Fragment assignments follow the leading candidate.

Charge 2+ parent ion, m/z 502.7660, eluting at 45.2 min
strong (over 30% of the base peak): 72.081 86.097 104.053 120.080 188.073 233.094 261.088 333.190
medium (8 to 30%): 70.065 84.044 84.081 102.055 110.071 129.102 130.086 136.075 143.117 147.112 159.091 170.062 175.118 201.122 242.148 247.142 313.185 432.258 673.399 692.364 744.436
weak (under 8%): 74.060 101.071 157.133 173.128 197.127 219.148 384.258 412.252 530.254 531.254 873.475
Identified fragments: 147.11 y1, 333.19 y2, 432.26 y3, 673.40 y6, 744.44 y7, 873.48 y8, 261.09 b2, 129.10 y1-18, 130.09 y1-17, 233.09 a2, 242.15 AGL internal, 313.19 AGLA internal, 72.08 Imm-V, 84.04 Imm-E-18, 84.08 Imm-K-17, 86.10 Imm-L/I, 102.06 Imm-E, 104.05 Imm-M, 159.09 Imm-W
Matches:
1. MEAGLAVWK | 99%
Formula: C46H73N11O12S; Explained intensity: 66%; Bonds covered: 6 of 8; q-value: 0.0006; Protein's organism: Phaeodactylum tricornutum; Measured neutral mass: 1003.517 Da; Order not shown by the fragments: G4-A6

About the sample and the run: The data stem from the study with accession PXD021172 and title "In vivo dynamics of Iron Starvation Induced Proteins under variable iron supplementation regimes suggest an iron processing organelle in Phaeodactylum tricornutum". The sample under study is from Phaeodactylum tricornutum. Sample conditions: material: cells. Peptides were produced with trypsin as the protease. Instrument: Q Exactive Plus.